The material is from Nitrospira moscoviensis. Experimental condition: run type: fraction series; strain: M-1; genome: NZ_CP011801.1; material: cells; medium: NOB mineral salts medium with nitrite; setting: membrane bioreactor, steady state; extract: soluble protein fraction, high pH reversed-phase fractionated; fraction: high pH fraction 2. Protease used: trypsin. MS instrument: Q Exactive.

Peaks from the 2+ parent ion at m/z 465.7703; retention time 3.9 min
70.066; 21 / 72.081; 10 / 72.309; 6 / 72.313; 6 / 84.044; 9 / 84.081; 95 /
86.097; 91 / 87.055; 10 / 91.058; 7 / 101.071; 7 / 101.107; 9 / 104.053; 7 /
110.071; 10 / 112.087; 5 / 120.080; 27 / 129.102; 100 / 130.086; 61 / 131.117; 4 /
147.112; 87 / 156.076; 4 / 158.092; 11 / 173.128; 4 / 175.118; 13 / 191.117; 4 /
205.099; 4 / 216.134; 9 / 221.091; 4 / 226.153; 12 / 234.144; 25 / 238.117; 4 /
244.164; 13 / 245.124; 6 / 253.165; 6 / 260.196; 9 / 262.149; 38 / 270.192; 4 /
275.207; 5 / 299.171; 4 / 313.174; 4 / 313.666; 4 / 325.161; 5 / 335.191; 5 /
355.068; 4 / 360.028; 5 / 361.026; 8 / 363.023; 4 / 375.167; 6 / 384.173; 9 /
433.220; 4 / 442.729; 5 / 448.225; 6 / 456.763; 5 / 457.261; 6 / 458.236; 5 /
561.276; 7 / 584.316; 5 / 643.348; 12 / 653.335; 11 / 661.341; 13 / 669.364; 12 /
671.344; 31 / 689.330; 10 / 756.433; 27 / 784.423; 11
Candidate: LREQGSLK
Conf.: 90%
Other contenders: none found
Modified residues: none
Chemical formula: C39H71N13O13
Calculated monoisotopic mass: 929.5294 Da
Error: -3.6 ppm
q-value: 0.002
Neutral mass: 929.526 Da
Marked peaks:
m/z 147.112: y1+
m/z 260.196: y2+
m/z 661.341: y6+
m/z 270.192: b2+
m/z 584.316: b5+
m/z 671.344: b6+
m/z 784.423: b7+
m/z 129.102: y1-H2O+
m/z 130.086: y1-NH3+
m/z 643.348: y6-H2O+
m/z 253.165: b2-NH3+
m/z 653.335: b6-H2O+
m/z 756.433: a7+
m/z 456.763: prec-H2O++
m/z 457.261: prec-NH3++
m/z 84.044: E-H2O immonium
m/z 84.081: K-NH3 immonium
m/z 86.097: L/I immonium
m/z 101.071: Q immonium
m/z 101.107: K immonium
m/z 112.087: R-NH3 immonium